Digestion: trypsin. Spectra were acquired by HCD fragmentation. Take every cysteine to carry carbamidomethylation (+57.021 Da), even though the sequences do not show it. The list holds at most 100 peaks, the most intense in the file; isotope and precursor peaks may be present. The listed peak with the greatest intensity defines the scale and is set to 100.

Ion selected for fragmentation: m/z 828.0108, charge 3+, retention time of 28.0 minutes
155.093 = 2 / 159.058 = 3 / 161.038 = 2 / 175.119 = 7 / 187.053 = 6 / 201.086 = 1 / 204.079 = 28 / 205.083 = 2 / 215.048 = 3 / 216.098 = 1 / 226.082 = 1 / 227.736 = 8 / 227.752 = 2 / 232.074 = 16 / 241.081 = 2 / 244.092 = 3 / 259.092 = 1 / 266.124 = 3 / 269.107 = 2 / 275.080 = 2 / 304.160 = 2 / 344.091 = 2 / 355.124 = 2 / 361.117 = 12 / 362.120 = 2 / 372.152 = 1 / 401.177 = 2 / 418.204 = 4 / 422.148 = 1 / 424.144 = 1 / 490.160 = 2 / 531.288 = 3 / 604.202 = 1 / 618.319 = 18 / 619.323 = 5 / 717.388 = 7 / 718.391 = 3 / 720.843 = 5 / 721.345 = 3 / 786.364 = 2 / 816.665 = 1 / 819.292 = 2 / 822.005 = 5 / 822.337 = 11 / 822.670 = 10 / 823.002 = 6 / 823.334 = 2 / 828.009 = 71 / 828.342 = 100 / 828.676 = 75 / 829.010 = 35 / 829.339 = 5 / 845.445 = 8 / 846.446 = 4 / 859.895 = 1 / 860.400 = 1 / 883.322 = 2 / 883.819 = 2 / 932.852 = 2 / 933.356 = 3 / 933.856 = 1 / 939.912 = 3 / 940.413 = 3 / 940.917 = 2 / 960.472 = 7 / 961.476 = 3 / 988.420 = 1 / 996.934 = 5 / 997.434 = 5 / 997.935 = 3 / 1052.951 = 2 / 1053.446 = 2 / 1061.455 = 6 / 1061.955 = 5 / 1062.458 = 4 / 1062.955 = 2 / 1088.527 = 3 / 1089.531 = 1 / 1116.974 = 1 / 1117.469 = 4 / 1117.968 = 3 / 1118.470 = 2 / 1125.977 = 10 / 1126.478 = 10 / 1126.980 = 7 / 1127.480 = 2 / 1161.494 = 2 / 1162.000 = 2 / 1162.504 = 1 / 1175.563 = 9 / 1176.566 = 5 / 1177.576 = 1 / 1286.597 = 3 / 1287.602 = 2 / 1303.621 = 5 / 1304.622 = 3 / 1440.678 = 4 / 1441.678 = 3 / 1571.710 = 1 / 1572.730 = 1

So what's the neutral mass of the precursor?
With 1.00728 as the proton mass, (m/z − 1.00728) × 3 = 2481.011 Da.

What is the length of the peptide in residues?
Residue count: 20.

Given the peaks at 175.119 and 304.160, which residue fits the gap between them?
The interval measures 129.041 and matches glutamate (E), residue mass 129.043.

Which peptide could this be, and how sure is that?
CAEENCFMHQSQDQVSLNER (99%)

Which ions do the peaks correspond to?
y1 = 175.12 | y2 = 304.16 | y3 = 418.20 | y4 = 531.29 | y5 = 618.32 | y6 = 717.39 | y7 = 845.45 | y8 = 960.47 | y9 = 1088.53 | y10 = 1175.56 | y11 = 1303.62 | y12 = 1440.68 | y12^2+ = 720.84 | y13 = 1571.71 | y13^2+ = 786.36 | y14^2+ = 859.90 | y15^2+ = 939.91 | y16^2+ = 996.93 | y17^2+ = 1061.46 | y18^2+ = 1125.98 | y19^2+ = 1161.49 | b2 = 232.07 | b3 = 361.12 | b4 = 490.16 | b5 = 604.20 | b13^2+ = 819.29 | b14^2+ = 883.32 | b15^2+ = 932.85 | y3-NH3 = 401.18 | y11-NH3 = 1286.60 | y16-NH3^2+ = 988.42 | y17-NH3^2+ = 1052.95 | y18-H2O^2+ = 1116.97 | y18-NH3^2+ = 1117.47 | a2 = 204.08 | precursor-H2O^3+ = 822.01 | precursor-NH3^3+ = 822.34 | precursor^3+ = 828.01 | internal-AE = 201.09 | internal-QS = 216.10 | internal-EN-H2O = 226.08 | internal-EE-H2O = 241.08 | internal-EN = 244.09 | internal-EE = 259.09 | internal-HQ = 266.12 | internal-MH = 269.11 | internal-NC = 275.08 | internal-QDQ = 372.15 | internal-NCF = 422.15 | a2 isotope = 205.08 | b3 isotope = 362.12 | y5 isotope = 619.32 | y6 isotope = 718.39 | y12^2+ isotope = 721.35 | precursor-NH3^3+ isotope = 822.67 | precursor-NH3^3+ 2nd isotope = 823.00 | precursor-NH3^3+ 3rd isotope = 823.33 | precursor^3+ isotope = 828.34 | precursor^3+ 2nd isotope = 828.68 | precursor^3+ 3rd isotope = 829.01 | y7 isotope = 846.45 | y14^2+ isotope = 860.40 | b14^2+ isotope = 883.82 | b15^2+ isotope = 933.36 | b15^2+ 2nd isotope = 933.86 | y15^2+ isotope = 940.41 | y15^2+ 2nd isotope = 940.92 | y8 isotope = 961.48 | y16^2+ isotope = 997.43 | y16^2+ 2nd isotope = 997.94 | y17-NH3^2+ isotope = 1053.45 | y17^2+ isotope = 1061.96 | y17^2+ 2nd isotope = 1062.46 | y17^2+ 3rd isotope = 1062.96 | y9 isotope = 1089.53 | y18-NH3^2+ isotope = 1117.97 | y18-NH3^2+ 2nd isotope = 1118.47 | y18^2+ isotope = 1126.48 | y18^2+ 2nd isotope = 1126.98 | y18^2+ 3rd isotope = 1127.48 | y19^2+ isotope = 1162.00 | y19^2+ 2nd isotope = 1162.50 | y10 isotope = 1176.57 | y10 2nd isotope = 1177.58 | y11-NH3 isotope = 1287.60 | y11 isotope = 1304.62 | y12 isotope = 1441.68

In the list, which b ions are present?
b2, b3, b4, b5, b13, b14 and b15.

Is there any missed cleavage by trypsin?
There are none.